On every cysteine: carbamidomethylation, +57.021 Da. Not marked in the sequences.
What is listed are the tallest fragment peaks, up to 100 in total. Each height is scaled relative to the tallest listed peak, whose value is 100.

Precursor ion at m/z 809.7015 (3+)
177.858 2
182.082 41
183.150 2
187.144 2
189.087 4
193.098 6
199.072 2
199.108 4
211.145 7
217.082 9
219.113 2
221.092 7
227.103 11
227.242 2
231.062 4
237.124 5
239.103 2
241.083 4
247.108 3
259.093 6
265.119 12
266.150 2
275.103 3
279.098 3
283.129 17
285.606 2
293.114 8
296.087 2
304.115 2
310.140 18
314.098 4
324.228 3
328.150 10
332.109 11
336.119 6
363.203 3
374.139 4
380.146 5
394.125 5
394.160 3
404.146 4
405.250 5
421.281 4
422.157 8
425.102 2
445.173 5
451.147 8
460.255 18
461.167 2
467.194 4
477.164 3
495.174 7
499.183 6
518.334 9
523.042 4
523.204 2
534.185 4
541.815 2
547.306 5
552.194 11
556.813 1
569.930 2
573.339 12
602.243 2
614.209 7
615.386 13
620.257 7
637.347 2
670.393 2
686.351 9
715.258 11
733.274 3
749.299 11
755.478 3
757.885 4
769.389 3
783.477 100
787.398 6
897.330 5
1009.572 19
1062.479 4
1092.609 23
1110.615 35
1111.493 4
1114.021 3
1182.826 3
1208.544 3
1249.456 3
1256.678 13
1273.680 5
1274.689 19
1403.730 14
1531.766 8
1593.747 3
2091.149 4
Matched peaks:
  182.082 y(1)
  183.150 a(2)
  189.087 internal DT-CO
  193.098 internal YG-CO
  199.072 internal DT-H2O
  199.108 internal PE-CO
  211.145 b(2)
  217.082 internal DT
  221.092 internal YG
  227.103 internal PE
  231.062 internal DD
  241.083 internal EE-H2O
  259.093 internal EE
  265.119 y(2)-H2O
  266.150 internal PPA
  275.103 internal YE-H2O
  279.098 internal YD
  283.129 y(2)
  293.114 internal YE
  310.140 internal PET-H2O
  314.098 internal DDT-H2O
  324.228 b(3)
  328.150 internal PET
  332.109 internal DDT
  336.119 internal GYD
  363.203 internal PPPA
  380.146 y(3)-H2O
  394.125 internal YDD
  394.160 internal ETY
  404.146 internal YEE-H2O
  405.250 internal PLPP
  421.281 b(4)
  422.157 internal YEE
  451.147 internal GYDD
  460.255 internal PPPPA
  495.174 y(4)-H2O
  499.183 internal YGYD
  518.334 b(5)
  523.204 internal ETYE
  615.386 b(6)
  620.257 internal PETYE
  715.258 y(6)-H2O
  733.274 y(6)
  749.299 internal PETYEE
  755.478 a(8)
  783.477 b(8)
  1009.572 b(10)
  1092.609 b(11)-H2O
  1110.615 b(11)
  1273.680 b(12)
  1531.766 b(14)
Proposed sequence: IPLPPPPAPETYEEYGYDDTY
Confidence: 99%
Molecular formula: C114H155N21O38
Monoisotopic mass: 2426.0842 Da
Mass error: -0.6 ppm
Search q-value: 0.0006
From protein: KH domain-containing, RNA-binding, signal transduction-associated protein 1 (KHDRBS1, Q07666)
Location: 355-375
Taxon: Homo sapiens
Order not shown by the fragments: I1-P2, P7-A8, P9-E10, G16-D19

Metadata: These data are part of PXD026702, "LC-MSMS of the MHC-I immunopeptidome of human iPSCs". This sample is of Homo sapiens origin. Recorded for this sample: strain: Fibro-iPSC; material: cells; treatment: untreated; extract: MHC class I immunoprecipitation (W6/32). The samples were not digested with a protease. Run on Q Exactive HF.